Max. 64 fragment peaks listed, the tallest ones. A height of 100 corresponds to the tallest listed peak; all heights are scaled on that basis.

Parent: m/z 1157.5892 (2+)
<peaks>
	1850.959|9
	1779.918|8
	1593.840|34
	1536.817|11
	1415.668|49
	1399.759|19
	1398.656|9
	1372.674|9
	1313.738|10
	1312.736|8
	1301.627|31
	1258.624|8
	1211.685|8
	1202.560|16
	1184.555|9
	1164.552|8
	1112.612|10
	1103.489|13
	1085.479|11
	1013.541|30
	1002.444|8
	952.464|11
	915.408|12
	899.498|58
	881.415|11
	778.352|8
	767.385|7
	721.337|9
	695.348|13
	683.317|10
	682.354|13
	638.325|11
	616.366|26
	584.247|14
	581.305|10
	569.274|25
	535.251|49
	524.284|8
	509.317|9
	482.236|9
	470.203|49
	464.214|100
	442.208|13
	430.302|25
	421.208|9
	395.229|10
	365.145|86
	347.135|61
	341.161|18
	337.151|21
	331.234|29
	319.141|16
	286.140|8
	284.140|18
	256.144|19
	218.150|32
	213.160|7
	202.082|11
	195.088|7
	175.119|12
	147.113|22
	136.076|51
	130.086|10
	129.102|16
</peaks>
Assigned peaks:
m/z 464.214: b4
m/z 365.145: b3
m/z 347.135: b3-H2O
m/z 899.498: y8
m/z 136.076: immonium Y
m/z 535.251: b5
m/z 470.203: PWGE internal
m/z 1415.668: b13
m/z 1593.840: y15
m/z 218.150: y2
m/z 1301.627: b12
m/z 1013.541: y9
m/z 331.234: y3
m/z 616.366: y6
m/z 430.302: y4
m/z 569.274: PWGEV internal
m/z 147.113: y1
m/z 337.151: a3
m/z 1399.759: y13
m/z 256.144: PW-CO internal
m/z 284.140: PW internal
m/z 341.161: PWG internal
m/z 1202.560: b11
m/z 129.102: y1-H2O
m/z 682.354: PWGEVL internal
m/z 1103.489: b10
m/z 915.408: b8
m/z 202.082: b2
m/z 1536.817: y14
m/z 1085.479: b10-H2O
m/z 1112.612: y10
m/z 130.086: y1-NH3
m/z 1313.738: y12 M+1
m/z 1184.555: b11-H2O
m/z 1850.959: y17
m/z 421.208: SYVA internal
m/z 721.337: b6
m/z 1398.656: b13-NH3
m/z 1211.685: y11
m/z 1002.444: b9
m/z 1312.736: y12
m/z 1779.918: y16
m/z 778.352: b7
m/z 286.140: GEV internal
m/z 195.088: GH internal
m/z 213.160: VL internal
Candidate: [Carbamyl]-ASYVAWGHSTVVNPWGEVLAK
Est. probability: 99%
Mass error: +4.2 ppm; Matched intensity: 85%; Backbone bonds with an ion: 17 of 20; Species: Homo sapiens; Stretches of unproven order: A1-S2, P14-W15, G16-E17

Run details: The sample analysed here came from Homo sapiens. The sample: clinical group: histologically normal; time: adult; material: CD4+ T cells; extract: basic reversed-phase peptide fractionation; method: basic reversed-phase fractionation, LTQ Orbitrap Elite; fraction: 02. Protease used: trypsin. Fragmentation by HCD.